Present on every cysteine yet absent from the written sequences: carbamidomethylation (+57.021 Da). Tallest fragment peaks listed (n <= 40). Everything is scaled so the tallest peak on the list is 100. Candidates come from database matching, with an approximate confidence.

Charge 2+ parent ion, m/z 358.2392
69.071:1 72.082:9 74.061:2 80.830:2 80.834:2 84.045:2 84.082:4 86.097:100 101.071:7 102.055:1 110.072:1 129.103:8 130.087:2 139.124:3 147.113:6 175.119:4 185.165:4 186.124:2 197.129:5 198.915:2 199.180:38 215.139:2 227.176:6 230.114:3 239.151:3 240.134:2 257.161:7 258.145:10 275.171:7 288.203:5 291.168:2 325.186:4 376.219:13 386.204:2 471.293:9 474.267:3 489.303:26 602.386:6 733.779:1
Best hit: IVVISGK
Confidence: possible, 55%
Fragment ions: [(72.082, "V immonium"), (84.082, "K-NH3 immonium"), (86.097, "L/I immonium"), (129.103, "y1-H2O"), (130.087, "y1-NH3"), (147.113, "y1"), (185.165, "a2"), (186.124, "y2-H2O"), (240.134, "int(ISG-H2O)"), (258.145, "int(ISG)"), (291.168, "y3"), (602.386, "y6")]

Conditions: Source species: Schistosoma mansoni. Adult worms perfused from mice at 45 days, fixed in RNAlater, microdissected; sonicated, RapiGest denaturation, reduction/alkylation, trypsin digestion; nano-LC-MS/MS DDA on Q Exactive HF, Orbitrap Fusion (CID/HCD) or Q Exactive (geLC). Sample conditions: material: esophageal fragment; time: adult, 45 days after mouse infection. The digest was prepared with trypsin.